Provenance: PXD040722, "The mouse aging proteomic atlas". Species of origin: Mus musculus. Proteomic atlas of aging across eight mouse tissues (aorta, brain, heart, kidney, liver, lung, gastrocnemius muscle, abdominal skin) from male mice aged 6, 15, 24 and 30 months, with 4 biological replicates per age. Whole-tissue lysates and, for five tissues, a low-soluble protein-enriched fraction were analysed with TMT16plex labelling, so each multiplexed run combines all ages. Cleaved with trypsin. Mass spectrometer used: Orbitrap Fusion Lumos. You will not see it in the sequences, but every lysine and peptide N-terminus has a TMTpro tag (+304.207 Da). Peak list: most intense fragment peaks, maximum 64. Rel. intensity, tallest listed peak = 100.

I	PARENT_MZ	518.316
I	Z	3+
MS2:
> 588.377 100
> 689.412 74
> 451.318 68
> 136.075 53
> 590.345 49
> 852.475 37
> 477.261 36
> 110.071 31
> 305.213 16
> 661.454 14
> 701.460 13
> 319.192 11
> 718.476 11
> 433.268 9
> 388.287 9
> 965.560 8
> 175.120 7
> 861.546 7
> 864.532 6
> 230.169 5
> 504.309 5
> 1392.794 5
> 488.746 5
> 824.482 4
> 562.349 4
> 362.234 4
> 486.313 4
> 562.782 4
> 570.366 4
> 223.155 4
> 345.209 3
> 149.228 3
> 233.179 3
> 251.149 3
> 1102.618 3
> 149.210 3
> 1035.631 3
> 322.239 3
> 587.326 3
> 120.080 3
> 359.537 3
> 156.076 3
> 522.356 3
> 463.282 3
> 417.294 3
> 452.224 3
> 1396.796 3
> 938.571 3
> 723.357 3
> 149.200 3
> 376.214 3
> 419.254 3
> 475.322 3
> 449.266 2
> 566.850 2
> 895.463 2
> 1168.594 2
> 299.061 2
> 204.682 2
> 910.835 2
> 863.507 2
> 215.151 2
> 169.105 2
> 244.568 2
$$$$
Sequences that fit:
* GDIVYIHK: 99%
PTMs: only the fixed ones
Elemental formula: C60[13C]14H119N13[15N]4O18
Theoretical neutral mass: 1551.9270 Da
Cleavages seen: 7 of 7
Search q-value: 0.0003
Protein: Vinexin (Sorbs3, Q9R1Z8)
Position in protein: 468-475
Peaks accounted for: 110.07 (imm(H)); 136.08 (imm(Y)); 223.16 (int IH-CO); 251.15 (int IH); 305.21 (tag ion); 362.23 (b1); 449.27 (a2); 451.32 (y1); 477.26 (b2); 562.35 (a3); 570.37 (y2-H2O); 588.38 (y2); 590.35 (b3); 689.41 (b4); 701.46 (y3); 824.48 (a5); 852.48 (b5); 965.56 (b6); 1102.62 (b7)